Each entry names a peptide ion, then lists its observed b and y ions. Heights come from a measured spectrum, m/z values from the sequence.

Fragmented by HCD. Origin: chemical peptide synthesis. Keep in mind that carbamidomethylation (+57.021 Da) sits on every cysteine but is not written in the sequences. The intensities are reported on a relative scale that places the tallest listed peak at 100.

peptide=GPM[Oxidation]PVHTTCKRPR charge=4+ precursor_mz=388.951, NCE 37
1. 155.081 , 21 <b2>
2. 175.119 , 37 <y1>
3. 272.172 , 47 <y2>
4. 278.688 , 11 <y4(2+)>
5. 352.522 , 48 <y8(3+)>
6. 358.703 , 23 <y5(2+)>
7. 409.227 , 40 <y6(2+)>
8. 417.896 , 15 <y10(3+)>
9. 459.751 , 100 <y7(2+)>
10. 528.280 , 94 <y8(2+)>
11. 577.814 , 33 <y9(2+)>
12. 626.341 , 26 <y10(2+)>

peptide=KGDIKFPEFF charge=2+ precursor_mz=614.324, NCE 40
1. 166.086 , 100 <y1>
2. 186.124 , 15 <b2>
3. 301.151 , 68 <b3>
4. 313.155 , 84 <y2>
5. 393.729 , 8 <b7(2+)>
6. 414.235 , 56 <b4>
7. 458.250 , 15 <b8(2+)>
8. 531.785 , 5 <b9(2+)>
9. 539.250 , 38 <y4>
10. 542.330 , 43 <b5>
11. 686.318 , 17 <y5>
12. 689.398 , 42 <b6>
13. 814.413 , 6 <y6>
14. 915.493 , 17 <b8>

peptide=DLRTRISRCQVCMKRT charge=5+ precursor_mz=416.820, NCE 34
1. 120.066 , 31 <y1>
2. 229.118 , 6 <b2>
3. 268.155 , 6 <y4(2+)>
4. 276.167 , 60 <y2>
5. 321.688 , 16 <b5(2+)>
6. 333.533 , 8 <b8(3+)>
7. 348.170 , 17 <y5(2+)>
8. 361.502 , 3 <y8(3+)>
9. 385.219 , 18 <b3>
10. 386.877 , 13 <b9(3+)>
11. 397.704 , 14 <y6(2+)>
12. 404.262 , 100 <y3>
13. 421.746 , 10 <b7(2+)>
14. 429.563 , 94 <b10(3+)>
15. 442.546 , 11 <y10(3+)>
16. 462.586 , 42 <b11(3+)>
17. 486.267 , 21 <b4>
18. 499.796 , 6 <b8(2+)>
19. 515.929 , 38 <b12(3+)>
20. 535.302 , 48 <y4>
21. 579.812 , 12 <b9(2+)>
22. 602.308 , 3 <b14(3+)>
23. 663.315 , 4 <y10(2+)>
24. 695.333 , 24 <y5>

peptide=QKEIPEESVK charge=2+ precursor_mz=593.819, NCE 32
1. 147.113 , 12 <y1>
2. 246.181 , 3 <y2>
3. 257.161 , 2 <b2>
4. 333.213 , 7 <y3>
5. 344.679 , 1 <y6(2+)>
6. 386.203 , 5 <b3>
7. 462.256 , 7 <y4>
8. 499.287 , 2 <b4>
9. 529.790 , 5 <y9(2+)>
10. 591.298 , 3 <y5>
11. 688.351 , 100 <y6>
12. 801.435 , 16 <y7>
13. 854.425 , 1 <b7>
14. 930.478 , 27 <y8>
15. 941.457 , 1 <b8>
16. 1040.526 , 1 <b9>
17. 1058.573 , 1 <y9>

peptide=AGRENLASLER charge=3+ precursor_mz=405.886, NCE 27
1. 129.066 , 1 <b2>
2. 175.119 , 11 <y1>
3. 209.126 , 1 <y3(2+)>
4. 252.642 , 1 <y4(2+)>
5. 264.630 , 2 <b5(2+)>
6. 285.167 , 2 <b3>
7. 288.161 , 1 <y5(2+)>
8. 304.162 , 12 <y2>
9. 321.172 , 5 <b6(2+)>
10. 356.690 , 1 <b7(2+)>
11. 414.210 , 2 <b4>
12. 417.246 , 14 <y3>
13. 504.278 , 100 <y4>
14. 528.253 , 33 <b5>
15. 544.296 , 1 <y9(2+)>
16. 572.807 , 4 <y10(2+)>
17. 575.315 , 37 <y5>
18. 641.337 , 30 <b6>
19. 688.399 , 1 <y6>
20. 712.374 , 4 <b7>
21. 799.406 , 1 <b8>

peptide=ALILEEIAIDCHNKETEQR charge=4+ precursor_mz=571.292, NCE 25
1. 175.119 , 4 <y1>
2. 185.128 , 63 <b2>
3. 298.213 , 24 <b3>
4. 411.297 , 5 <b4>
5. 500.900 , 8 <y12(3+)>
6. 601.273 , 8 <y9(2+)>
7. 624.623 , 22 <y15(3+)>
8. 658.786 , 26 <y10(2+)>
9. 662.310 , 80 <y5>
10. 662.318 , 80 <y16(3+)>
11. 700.013 , 100 <y17(3+)>
12. 715.328 , 58 <y11(2+)>
13. 750.847 , 84 <y12(2+)>
14. 807.389 , 35 <y13(2+)>
15. 871.910 , 52 <y14(2+)>
16. 936.431 , 76 <y15(2+)>